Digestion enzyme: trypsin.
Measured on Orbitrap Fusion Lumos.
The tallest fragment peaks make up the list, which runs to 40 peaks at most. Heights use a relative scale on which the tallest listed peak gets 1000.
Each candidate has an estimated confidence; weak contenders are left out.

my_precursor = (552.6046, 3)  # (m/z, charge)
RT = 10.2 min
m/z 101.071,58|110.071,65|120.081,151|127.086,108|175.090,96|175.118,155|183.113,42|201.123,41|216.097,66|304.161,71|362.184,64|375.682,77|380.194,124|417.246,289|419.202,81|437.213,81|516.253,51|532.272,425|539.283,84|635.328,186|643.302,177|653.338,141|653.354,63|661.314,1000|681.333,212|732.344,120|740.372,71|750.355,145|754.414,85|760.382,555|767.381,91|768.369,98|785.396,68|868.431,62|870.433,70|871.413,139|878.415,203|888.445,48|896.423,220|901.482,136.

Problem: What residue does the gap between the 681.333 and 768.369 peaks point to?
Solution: Here the gap is 87.036, a match for serine (S) with its residue mass of 87.032.

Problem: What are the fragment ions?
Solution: [(175.12, "y1 +R"), (304.16, "y2 +E"), (417.25, "y3 +L"), (532.27, "y4 +D"), (661.31, "y5 +E"), (760.38, "y6 +V"), (888.45, "y7 +Q"), (380.19, "b3 +ELH"), (437.21, "b4 +G"), (681.33, "b6 +PF"), (768.37, "b7 +S"), (896.42, "b8 +Q"), (643.30, "y5-H2O"), (870.43, "y7-H2O"), (871.41, "y7-NH3"), (362.18, "b3-H2O"), (419.20, "b4-H2O"), (516.25, "b5-H2O"), (750.36, "b7-H2O"), (375.68, "b7-H2O 2+"), (878.42, "b8-H2O"), (732.34, "b13-H2O 2+"), (653.34, "a6"), (740.37, "a7"), (868.43, "a8"), (216.10, "internal-SQ"), (101.07, "Q immonium"), (110.07, "H immonium"), (120.08, "F immonium")]

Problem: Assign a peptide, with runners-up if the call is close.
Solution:
1. ELHGPFSQVEDLER (99%)